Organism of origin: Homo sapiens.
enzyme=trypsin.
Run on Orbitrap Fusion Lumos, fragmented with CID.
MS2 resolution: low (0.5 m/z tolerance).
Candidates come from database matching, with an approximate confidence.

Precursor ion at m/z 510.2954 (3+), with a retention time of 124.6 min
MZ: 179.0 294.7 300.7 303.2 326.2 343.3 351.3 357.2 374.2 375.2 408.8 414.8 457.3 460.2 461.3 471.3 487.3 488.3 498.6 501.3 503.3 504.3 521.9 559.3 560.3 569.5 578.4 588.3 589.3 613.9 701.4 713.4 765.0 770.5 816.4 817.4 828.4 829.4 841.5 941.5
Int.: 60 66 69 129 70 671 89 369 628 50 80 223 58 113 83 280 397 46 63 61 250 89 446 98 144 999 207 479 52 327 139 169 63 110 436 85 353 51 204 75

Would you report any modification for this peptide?
Yes. Modification(s): a TMT 6/10/11-plex tag on the N-terminus and carbamidomethylation on C2.

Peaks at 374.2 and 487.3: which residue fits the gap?
Observed 113.1, residue mass 113.1, matched to leucine or isoleucine (L/I).

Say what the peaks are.
y2 303.2; y3 374.2; y4 487.3; y5 588.3; y5(2+) 294.7; y6 701.4; y6(2+) 351.3; y7 816.4; y7(2+) 408.8; b1 343.3; b2 503.3; b3(2+) 300.7; b4 713.4; b5 828.4; b5(2+) 414.8; b6 941.5; b6(2+) 471.3; b7(2+) 521.9; b8(2+) 578.4; b9(2+) 613.9; b8-H2O(2+) 569.5; b4(2+) or y3-NH3 357.2; y3 13C 375.2; y4 13C 488.3; b2 13C 504.3; y5 13C 589.3; y7 13C 817.4; b5 13C 829.4

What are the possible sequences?
(tmt)-IC(cam)PIDITLAQR
Match probability: 99%
Also possible: none

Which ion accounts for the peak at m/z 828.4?
Assignment for m/z 828.4: b5, i.e. the first 5 residues (ICPID), charge 1+.